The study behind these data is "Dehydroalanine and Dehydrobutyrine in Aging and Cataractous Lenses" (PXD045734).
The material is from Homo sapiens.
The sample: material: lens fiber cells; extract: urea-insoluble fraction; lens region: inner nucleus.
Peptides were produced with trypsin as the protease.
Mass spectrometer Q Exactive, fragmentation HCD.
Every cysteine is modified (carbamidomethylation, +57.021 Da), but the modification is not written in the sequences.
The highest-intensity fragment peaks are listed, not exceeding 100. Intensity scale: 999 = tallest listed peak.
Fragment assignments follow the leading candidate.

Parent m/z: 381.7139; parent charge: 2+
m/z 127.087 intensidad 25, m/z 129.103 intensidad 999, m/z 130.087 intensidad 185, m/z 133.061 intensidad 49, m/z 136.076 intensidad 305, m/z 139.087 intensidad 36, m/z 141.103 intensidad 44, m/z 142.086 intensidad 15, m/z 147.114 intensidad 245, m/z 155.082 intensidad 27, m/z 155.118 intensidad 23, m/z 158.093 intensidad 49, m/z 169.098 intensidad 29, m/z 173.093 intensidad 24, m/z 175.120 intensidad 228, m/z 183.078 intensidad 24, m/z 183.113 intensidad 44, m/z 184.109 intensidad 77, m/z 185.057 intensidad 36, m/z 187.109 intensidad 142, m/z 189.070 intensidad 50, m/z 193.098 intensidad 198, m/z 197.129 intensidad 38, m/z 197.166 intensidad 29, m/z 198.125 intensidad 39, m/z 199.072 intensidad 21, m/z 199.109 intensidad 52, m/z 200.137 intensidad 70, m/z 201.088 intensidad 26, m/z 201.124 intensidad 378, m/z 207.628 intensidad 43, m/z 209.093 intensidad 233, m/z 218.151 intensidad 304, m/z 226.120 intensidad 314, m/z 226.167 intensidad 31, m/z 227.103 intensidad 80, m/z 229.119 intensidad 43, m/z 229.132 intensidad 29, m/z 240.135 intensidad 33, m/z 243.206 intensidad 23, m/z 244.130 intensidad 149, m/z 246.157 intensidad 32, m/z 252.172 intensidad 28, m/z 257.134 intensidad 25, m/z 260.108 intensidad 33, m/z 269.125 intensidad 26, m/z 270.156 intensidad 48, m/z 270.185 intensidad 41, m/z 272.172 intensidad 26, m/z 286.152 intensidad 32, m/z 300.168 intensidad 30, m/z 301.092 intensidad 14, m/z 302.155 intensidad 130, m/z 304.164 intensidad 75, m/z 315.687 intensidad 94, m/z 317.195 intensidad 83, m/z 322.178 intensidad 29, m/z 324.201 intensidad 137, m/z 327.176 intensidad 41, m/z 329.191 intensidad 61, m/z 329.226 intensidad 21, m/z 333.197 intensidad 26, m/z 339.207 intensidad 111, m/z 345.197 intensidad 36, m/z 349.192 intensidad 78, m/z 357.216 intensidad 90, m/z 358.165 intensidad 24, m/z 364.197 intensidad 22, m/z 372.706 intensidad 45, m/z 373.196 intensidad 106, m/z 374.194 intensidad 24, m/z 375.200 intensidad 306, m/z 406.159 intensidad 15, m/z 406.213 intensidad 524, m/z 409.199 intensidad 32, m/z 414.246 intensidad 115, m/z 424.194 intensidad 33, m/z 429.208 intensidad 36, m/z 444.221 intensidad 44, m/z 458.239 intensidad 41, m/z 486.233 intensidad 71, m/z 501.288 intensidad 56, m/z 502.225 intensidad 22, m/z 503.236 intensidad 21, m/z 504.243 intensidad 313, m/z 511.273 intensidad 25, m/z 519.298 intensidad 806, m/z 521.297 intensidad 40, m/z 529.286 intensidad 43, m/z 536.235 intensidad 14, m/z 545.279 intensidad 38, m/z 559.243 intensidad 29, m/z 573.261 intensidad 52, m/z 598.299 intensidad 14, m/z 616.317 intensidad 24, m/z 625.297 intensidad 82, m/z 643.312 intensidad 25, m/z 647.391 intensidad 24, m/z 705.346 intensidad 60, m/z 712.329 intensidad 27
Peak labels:
147.114: y1 +K
218.151: y2 +A
349.192: y3 +M
406.213: y4 +G
519.298: y5 +L
647.391: y6 +K
324.201: y6++
244.130: b2 +N[Deamidated]K
357.216: b3 +L
545.279: b5 +GM
616.317: b6 +A
129.103: y1-H2O
130.087: y1-NH3
201.124: y2-NH3
315.687: y6-NH3++
226.120: b2-H2O
227.103: b2-NH3
339.207: b3-H2O
199.109: b4-NH3++
598.299: b6-H2O
372.706: p-H2O++
189.070: int GM
260.108: int GMA
302.155: int LGM
ID: N[Deamidated]KLGMAK
Reliability: near certain
Formula: C32H59N9O10S
Calculated mass: 761.4106 Da
Bonds covered: 6 of 6
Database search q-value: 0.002
Residues the ladder does not order: none